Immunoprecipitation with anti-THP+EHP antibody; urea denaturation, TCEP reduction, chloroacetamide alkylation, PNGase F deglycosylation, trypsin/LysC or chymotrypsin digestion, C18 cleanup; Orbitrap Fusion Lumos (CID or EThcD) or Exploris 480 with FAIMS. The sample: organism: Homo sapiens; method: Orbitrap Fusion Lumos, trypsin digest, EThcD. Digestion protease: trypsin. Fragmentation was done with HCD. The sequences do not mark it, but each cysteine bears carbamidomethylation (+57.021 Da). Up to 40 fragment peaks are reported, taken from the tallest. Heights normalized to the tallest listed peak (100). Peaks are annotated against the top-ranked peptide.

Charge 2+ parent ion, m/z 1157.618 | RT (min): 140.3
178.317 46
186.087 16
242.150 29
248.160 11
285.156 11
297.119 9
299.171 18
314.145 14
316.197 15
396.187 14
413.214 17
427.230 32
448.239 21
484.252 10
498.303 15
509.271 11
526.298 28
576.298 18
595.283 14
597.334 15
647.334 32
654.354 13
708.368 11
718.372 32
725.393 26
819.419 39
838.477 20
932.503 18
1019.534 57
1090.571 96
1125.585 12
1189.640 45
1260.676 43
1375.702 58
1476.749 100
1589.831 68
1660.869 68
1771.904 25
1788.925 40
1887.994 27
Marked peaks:
ion	m/z
y2	248.16
y4	448.24
y5	576.30
y6	647.33
y7	718.37
y8	819.42
y9	932.50
y10	1019.53
y11	1090.57
y12	1189.64
y13	1260.68
y14	1375.70
y15	1476.75
y16	1589.83
y17	1660.87
y18	1788.93
y19	1887.99
b2	242.15
b3	299.17
b4	427.23
b5	526.30
b6	654.35
b7	725.39
b8	838.48
b11	1125.59
y18-NH3	1771.90
b5-NH3	509.27
b7-NH3	708.37
a5	498.30
int QG	186.09
int GQV	285.16
int QGQ	314.15
int QGQV	413.21
Top candidate: LQGQVQALTDAVASLTAAQAETK
Estimated confidence: almost certain
Elemental formula: C98H168N28O36; Calculated mass: 2313.2176 Da; Order not shown by the fragments: L1-Q2, A20-E21, T22-K23